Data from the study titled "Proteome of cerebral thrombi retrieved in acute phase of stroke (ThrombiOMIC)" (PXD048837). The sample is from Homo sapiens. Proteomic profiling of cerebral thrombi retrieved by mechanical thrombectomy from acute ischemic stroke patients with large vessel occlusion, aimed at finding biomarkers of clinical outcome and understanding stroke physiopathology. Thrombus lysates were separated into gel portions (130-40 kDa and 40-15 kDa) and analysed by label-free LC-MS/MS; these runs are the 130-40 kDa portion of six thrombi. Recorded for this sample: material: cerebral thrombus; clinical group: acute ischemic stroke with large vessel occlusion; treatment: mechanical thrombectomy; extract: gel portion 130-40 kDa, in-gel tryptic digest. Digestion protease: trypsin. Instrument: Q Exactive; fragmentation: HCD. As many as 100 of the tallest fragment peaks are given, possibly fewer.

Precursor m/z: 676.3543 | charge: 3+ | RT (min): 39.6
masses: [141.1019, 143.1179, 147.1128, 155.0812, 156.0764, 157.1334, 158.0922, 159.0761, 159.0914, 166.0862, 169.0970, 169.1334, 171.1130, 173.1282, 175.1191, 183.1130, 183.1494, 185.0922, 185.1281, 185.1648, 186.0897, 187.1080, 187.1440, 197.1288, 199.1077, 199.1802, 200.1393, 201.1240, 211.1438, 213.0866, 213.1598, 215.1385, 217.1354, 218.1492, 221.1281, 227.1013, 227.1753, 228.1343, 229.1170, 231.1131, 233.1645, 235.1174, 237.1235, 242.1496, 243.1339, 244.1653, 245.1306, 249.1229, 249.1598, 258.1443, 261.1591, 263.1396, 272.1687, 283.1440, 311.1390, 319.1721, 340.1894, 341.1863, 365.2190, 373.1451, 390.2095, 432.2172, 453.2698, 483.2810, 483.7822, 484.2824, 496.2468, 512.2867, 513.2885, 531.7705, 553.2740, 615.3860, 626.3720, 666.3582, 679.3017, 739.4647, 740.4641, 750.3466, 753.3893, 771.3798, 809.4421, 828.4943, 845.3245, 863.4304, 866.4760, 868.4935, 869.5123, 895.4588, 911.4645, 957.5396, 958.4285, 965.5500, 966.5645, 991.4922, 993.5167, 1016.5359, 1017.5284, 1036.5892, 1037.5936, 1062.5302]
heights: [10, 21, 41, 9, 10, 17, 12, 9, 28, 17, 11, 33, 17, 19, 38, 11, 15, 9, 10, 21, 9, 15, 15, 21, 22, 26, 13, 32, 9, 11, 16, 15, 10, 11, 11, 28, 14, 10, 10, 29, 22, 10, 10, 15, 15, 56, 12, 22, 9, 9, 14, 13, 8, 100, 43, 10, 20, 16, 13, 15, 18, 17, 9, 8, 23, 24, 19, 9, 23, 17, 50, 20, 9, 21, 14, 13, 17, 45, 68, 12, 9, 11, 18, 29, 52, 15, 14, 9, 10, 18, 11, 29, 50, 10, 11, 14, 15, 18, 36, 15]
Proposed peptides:
- TPAM[Oxidation]YVAIQAVLSLYASGR 0.90
PTMs: oxidation on M4; Mass error: -7.2 ppm; Matched intensity: 24%; Bonds covered: 12 of 18; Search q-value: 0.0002; Observed mass: 2026.041 Da; Peptide ends: one end was not made by the enzyme
Peak identities: y(1) (175.1191), y(3) (319.1721), y(4) (390.2095), y(5) (553.2740), y(6) (666.3582), y(7) (753.3893), y(8) (866.4760), y(9) (965.5500), y(10) (1036.5892), b(2) (199.1077), b(7) (750.3466), b(8) (863.4304), b(9) (991.4922), b(10) (1062.5302), y(1)-NH3 (158.0922), a(2) (171.1130), a(3) (242.1496)